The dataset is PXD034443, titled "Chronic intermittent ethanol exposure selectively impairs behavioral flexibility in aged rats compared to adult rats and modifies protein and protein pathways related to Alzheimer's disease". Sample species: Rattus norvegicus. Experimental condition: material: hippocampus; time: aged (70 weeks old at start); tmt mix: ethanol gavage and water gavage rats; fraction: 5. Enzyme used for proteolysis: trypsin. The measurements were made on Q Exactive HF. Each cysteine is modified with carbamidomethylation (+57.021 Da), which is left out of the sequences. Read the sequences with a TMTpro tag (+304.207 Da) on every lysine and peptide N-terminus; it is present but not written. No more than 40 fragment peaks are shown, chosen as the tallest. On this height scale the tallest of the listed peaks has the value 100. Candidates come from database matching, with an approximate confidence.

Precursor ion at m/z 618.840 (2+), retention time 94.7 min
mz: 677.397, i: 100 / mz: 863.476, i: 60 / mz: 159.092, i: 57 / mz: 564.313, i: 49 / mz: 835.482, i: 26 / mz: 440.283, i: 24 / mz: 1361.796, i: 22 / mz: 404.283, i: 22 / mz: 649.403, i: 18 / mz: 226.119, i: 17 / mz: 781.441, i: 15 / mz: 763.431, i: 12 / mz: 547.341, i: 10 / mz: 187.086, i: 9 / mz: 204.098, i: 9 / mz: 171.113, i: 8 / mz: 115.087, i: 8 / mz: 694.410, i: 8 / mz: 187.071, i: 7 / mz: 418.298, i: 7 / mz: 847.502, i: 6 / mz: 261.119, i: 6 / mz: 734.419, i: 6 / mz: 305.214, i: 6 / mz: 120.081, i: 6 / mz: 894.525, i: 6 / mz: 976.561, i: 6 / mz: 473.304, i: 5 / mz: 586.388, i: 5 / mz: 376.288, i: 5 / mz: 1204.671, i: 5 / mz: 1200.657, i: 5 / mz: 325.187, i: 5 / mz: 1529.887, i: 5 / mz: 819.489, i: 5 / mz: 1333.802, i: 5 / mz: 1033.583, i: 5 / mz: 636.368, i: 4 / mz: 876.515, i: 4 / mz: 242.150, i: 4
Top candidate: VCLWLGAN
ID confidence: secure
Runners-up: n/a
Elemental formula: C50[13C]7H90N12[15N]2O14S; Theoretical neutral mass: 1235.6657 Da; Cleavages seen: 6 of 7; Protein: Prefoldin subunit 3 (Vbp1, A6KU95); Location: 120-127; Peptide ends: one end was not made by the enzyme; Order not shown by the fragments: A7-N8
Peak annotations: 159.092 = imm(W) | 171.113 = internal-LG | 187.071 = y2-NH3 | 204.098 = y2 | 242.150 = internal-LGA | 261.119 = y3 | 305.214 = whole tag | 376.288 = a1 | 404.283 = b1 | 564.313 = b2 | 649.403 = a3 | 677.397 = b3 | 835.482 = a4 | 863.476 = b4 | 976.561 = b5 | 1033.583 = b6